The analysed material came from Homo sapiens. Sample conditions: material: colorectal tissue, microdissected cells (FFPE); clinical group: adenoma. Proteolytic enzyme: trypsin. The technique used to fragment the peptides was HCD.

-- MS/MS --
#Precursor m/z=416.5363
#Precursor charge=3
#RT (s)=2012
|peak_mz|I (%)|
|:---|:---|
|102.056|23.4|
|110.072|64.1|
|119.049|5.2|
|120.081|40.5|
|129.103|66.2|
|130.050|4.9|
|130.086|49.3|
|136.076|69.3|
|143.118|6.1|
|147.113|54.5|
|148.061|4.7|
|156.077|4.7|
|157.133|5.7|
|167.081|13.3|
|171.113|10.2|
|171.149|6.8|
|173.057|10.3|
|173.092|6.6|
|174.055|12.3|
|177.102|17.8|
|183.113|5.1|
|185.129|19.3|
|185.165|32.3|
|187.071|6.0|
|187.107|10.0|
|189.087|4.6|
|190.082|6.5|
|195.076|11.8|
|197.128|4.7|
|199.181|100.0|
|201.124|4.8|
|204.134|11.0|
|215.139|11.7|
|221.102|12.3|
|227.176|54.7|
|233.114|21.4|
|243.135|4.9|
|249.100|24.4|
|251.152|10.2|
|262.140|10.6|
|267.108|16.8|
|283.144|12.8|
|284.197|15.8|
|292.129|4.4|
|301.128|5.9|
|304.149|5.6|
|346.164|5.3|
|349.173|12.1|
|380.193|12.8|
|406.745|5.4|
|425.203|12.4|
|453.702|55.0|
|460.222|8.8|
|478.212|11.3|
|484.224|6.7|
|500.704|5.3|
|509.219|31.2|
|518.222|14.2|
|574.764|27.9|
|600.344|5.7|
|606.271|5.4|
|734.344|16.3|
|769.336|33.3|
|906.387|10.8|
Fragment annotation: 147.113 is y1 +K; 262.140 is y2 +D; 349.173 is y3 +S; 478.212 is y4 +E; 606.271 is y5 +Q; 769.336 is y6 +Y; 906.387 is y7 +H; 453.702 is y7++; 518.222 is y8++ +Q[+0.9840]; 574.764 is y9++ +L; 129.103 is y1-H2O; 130.086 is y1-NH3; 509.219 is y8-H2O++; 185.165 is a2; 215.139 is LQ[+0.9840]-CO internal; 243.135 is LQ[+0.9840] internal; 267.108 is Q[+0.9840]H internal; 292.129 is YQ internal; 301.128 is HY internal; 380.193 is LQ[+0.9840]H internal; 102.056 is imm. E; 110.072 is imm. H; 136.076 is imm. Y
Match: VLQ[+0.9840]HYQESDK
Assignment confidence: 99%
Could also be: none
Mass error: +3.3 ppm
Intensity explained: 53%
Cleavages seen: 9 of 9
Protein's organism: Homo sapiens
Observed mass: 1246.587 Da
Order taken from the database: none